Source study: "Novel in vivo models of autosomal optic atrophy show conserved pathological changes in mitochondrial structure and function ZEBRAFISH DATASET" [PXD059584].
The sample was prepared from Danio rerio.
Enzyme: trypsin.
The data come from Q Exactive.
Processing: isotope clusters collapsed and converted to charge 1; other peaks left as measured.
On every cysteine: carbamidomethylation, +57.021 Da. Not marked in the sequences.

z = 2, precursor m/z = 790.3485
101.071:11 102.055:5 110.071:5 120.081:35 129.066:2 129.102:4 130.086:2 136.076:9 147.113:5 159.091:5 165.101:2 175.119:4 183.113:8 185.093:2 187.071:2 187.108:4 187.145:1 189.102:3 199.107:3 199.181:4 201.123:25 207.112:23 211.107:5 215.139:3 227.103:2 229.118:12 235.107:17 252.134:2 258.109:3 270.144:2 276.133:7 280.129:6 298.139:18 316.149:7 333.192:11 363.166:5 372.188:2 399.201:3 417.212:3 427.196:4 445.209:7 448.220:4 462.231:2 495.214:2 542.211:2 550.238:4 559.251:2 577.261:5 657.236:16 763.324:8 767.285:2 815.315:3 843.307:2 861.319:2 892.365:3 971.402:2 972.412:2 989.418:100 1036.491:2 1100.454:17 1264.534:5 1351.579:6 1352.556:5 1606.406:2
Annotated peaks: 147.113: y1 | 333.192: y2 | 448.220: y3 | 577.261: y4 | 763.324: y6 | 892.365: y7 | 989.418: y8 | 495.214: y8^2+ | 1351.579: y11 | 229.118: b2 | 316.149: b3 | 129.102: y1-18 | 130.086: y1-17 | 559.251: y4-18 | 971.402: y8-18 | 1100.454: y9-17 | 550.238: y9-18^2+ | 211.107: b2-18 | 298.139: b3-18 | 445.209: b4-18 | 102.055: a1 | 201.123: a2 | 187.071: int. EG | 187.108: int. VS | 199.107: int. PE-28 | 207.112: int. SF-28 | 227.103: int. PE | 235.107: int. SF | 276.133: int. FQ | 363.166: int. SFQ | 462.231: int. VSFQ | 542.211: int. PEGEE | 657.236: int. PEGEED | 101.071: imm. Q | 120.081: imm. F | 159.091: imm. W | 972.412: y8-18 iso1
Peptide call: EVSFQPEGEEDWK (0.99)
PTMs: none
Explained intensity: 82%
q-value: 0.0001
Source protein: Complement component 1 Q subcomponent-binding protein, mitochondrial (c1qbp, F1R3F7)
Residues: 196-208
Residues the ladder does not order: E1-V2, F4-Q5, G8-E9